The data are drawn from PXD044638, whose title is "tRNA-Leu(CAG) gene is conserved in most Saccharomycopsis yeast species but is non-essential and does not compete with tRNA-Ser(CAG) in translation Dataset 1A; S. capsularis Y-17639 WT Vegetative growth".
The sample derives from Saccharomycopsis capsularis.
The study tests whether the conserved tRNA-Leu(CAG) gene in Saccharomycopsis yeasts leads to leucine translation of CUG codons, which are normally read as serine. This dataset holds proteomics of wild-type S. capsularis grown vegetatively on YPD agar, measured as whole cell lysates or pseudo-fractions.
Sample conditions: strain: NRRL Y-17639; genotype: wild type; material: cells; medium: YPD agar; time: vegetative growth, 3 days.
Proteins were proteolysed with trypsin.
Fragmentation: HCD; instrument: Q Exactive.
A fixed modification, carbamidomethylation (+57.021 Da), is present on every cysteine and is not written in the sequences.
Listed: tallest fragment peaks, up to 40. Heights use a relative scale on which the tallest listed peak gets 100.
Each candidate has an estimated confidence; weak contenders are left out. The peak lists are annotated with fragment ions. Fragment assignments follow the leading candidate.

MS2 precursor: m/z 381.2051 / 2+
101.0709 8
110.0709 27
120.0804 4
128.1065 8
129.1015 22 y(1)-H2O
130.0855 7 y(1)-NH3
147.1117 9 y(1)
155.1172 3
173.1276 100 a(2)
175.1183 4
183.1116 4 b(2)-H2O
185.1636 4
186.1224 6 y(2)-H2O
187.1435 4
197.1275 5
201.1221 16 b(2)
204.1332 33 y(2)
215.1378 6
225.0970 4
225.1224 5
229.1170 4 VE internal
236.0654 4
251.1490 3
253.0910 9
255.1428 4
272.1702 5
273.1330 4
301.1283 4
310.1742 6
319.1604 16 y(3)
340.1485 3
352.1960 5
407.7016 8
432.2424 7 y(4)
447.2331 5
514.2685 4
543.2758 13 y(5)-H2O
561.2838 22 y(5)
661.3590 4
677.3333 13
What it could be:
* TVEIDGK: 50%
* TVELDGK: 50%
Leucine and isoleucine cannot be told apart here.
Measured neutral mass: 760.396 Da